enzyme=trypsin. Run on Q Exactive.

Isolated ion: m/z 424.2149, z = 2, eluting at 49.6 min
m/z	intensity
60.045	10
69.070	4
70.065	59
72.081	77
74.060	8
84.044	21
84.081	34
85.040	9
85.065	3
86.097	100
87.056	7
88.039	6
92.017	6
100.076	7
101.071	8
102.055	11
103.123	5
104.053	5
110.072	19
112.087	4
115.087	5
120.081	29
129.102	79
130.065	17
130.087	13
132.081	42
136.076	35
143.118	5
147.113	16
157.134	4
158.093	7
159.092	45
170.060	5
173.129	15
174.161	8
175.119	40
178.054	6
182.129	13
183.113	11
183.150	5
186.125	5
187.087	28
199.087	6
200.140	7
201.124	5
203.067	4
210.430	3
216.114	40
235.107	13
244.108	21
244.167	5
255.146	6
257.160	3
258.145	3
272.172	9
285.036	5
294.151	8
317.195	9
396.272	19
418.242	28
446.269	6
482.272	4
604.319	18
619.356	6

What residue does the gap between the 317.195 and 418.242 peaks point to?
The match is threonine (T): gap 101.047, residue mass 101.048.

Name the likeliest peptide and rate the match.
GWWTAAR [probable]

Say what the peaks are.
T immonium 74.060, R-NH3 immonium 112.087, y1-NH3 158.093, W immonium 159.092, y1 175.119, a2 216.114, b2 244.108, y5-NH3^2 294.151, y3 317.195, y4 418.242, y5 604.319

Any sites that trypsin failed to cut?
No site was missed.

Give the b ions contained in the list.
b2.

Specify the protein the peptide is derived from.
CS domain-containing protein (TGVEG_290730, V4ZP12), residues 168 to 174; the same sequence is also encoded elsewhere (other genes: 1).